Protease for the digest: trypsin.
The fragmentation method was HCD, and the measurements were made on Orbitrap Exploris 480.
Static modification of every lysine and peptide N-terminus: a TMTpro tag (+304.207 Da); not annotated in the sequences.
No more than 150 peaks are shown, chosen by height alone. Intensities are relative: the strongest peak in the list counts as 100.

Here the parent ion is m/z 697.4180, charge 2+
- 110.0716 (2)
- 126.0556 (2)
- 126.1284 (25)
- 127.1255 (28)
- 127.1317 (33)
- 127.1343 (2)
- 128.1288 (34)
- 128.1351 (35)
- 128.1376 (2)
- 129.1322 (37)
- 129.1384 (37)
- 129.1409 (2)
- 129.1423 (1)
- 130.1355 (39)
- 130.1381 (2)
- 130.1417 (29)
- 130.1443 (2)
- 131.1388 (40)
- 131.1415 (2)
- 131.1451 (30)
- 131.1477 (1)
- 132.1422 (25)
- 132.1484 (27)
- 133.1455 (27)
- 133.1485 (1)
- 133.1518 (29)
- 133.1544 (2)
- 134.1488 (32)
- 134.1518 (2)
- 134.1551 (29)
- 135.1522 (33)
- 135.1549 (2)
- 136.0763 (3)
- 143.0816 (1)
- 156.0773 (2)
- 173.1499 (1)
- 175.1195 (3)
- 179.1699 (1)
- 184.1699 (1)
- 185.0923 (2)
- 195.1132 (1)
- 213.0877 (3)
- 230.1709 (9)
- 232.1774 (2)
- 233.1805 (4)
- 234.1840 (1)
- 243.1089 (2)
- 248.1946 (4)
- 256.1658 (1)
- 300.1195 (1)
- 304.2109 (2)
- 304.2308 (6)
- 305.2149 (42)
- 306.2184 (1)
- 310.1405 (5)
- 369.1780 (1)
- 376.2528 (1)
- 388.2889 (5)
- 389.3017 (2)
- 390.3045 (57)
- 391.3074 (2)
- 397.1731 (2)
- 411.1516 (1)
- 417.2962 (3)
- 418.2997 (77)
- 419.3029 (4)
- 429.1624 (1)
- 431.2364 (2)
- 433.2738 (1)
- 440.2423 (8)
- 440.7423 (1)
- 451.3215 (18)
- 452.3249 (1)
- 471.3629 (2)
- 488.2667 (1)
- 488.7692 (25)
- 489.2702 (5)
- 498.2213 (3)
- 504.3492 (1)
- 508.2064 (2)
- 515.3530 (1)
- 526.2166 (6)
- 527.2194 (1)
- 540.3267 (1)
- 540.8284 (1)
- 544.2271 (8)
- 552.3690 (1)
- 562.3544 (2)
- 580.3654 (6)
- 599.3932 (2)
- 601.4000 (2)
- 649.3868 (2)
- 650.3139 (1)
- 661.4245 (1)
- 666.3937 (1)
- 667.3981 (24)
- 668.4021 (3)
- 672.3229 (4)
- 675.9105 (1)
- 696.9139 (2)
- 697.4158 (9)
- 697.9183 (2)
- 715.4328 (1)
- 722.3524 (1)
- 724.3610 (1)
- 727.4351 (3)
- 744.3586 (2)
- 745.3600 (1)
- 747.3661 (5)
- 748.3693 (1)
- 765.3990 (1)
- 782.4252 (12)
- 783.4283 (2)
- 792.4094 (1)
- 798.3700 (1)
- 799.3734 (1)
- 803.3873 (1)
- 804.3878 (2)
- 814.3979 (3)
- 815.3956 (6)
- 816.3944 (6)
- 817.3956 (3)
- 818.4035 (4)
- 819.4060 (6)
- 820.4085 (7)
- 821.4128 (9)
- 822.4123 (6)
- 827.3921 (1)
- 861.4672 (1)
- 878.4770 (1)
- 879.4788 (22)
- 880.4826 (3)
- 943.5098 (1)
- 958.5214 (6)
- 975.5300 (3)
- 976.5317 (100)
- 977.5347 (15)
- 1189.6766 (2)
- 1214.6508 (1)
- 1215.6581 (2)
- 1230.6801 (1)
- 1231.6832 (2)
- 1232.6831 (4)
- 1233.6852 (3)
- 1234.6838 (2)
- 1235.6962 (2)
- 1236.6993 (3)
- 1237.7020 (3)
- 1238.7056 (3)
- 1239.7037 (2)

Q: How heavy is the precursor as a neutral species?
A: First m/z − 1.00728, then × 2: 1392.821 Da.

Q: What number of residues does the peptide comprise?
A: Residue count: 7.

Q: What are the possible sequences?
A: IPPDSEK
ID confidence: 95%

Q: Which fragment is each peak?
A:
976.5317  y6
418.2997  b1
390.3045  a1
305.2149  cleaved tag
131.1388  tag reporter
130.1355  tag reporter
129.1384  tag reporter
129.1322  tag reporter
128.1351  tag reporter
128.1288  tag reporter
127.1317  tag reporter
135.1522  tag reporter
134.1488  tag reporter
131.1451  tag reporter
130.1417  tag reporter
133.1518  tag reporter
134.1551  tag reporter
127.1255  tag reporter
132.1484  tag reporter
133.1455  tag reporter
132.1422  tag reporter
488.7692  y6^2
126.1284  tag reporter
667.3981  y3
879.4788  y5
451.3215  y1
977.5347  y6+i
782.4252  y4
697.4158  p^2
440.2423  y5^2
526.2166  internal-PPDSE
958.5214  y6-H2O
580.3654  y2
310.1405  internal-PPD
489.2702  y6^2+i
419.3029  b1+i
880.4826  y5+i
727.4351  b4
668.4021  y3+i
213.0877  internal-PD
397.1731  internal-PPDS
391.3074  a1+i
129.1409  tag reporter
431.2364  y5-H2O^2
562.3544  y2-H2O
131.1415  tag reporter
649.3868  y3-H2O
130.1443  tag reporter
130.1381  tag reporter
127.1343  tag reporter
133.1544  tag reporter
134.1518  tag reporter
135.1549  tag reporter
128.1376  tag reporter
185.0923  internal-PD-CO
697.9183  p^2+i
783.4283  y4+i
131.1477  tag reporter
429.1624  internal-PDSE
861.4672  y5-H2O
306.2184  cleaved tag+i
133.1485  tag reporter
452.3249  y1+i
943.5098  b6
195.1132  internal-PP
440.7423  y5^2+i
527.2194  internal-PPDSE+i
129.1423  tag reporter
515.3530  b2
765.3990  y4-NH3
300.1195  internal-PDS

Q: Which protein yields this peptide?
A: Vigilin (Hdlbp, Q8VDJ3), residues 471 to 477 (shared; other genes: 1).

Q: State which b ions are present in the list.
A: b1, b2, b4 and b6.